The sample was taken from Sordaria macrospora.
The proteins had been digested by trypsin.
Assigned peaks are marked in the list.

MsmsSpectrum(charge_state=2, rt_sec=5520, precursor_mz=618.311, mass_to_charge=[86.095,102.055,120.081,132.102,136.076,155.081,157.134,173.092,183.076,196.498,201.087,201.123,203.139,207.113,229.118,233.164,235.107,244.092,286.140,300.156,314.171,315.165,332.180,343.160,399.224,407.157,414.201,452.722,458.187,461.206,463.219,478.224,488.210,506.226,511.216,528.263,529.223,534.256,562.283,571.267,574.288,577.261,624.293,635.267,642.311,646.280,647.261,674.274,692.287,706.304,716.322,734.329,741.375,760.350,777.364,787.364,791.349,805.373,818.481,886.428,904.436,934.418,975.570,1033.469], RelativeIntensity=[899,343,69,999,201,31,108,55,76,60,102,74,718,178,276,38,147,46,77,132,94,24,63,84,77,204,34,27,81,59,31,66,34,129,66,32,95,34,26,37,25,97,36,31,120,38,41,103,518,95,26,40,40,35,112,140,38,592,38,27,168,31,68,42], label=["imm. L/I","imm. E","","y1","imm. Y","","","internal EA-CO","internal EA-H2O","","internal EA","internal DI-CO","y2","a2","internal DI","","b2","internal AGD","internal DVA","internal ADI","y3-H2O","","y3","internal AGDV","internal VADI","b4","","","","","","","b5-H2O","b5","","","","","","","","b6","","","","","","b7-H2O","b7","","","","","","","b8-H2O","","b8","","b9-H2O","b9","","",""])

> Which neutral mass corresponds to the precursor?
1234.607 Da, i.e. (m/z − 1.00728) × 2.

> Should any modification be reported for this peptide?
No, none to report.

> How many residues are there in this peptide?
12 amino acid residues.

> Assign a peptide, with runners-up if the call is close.
YAGDVADIVEAL
Probability: 0.99

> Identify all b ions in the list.
b2, b4, b5, b6, b7, b8 and b9.

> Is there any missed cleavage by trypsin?
Missed sites: 0.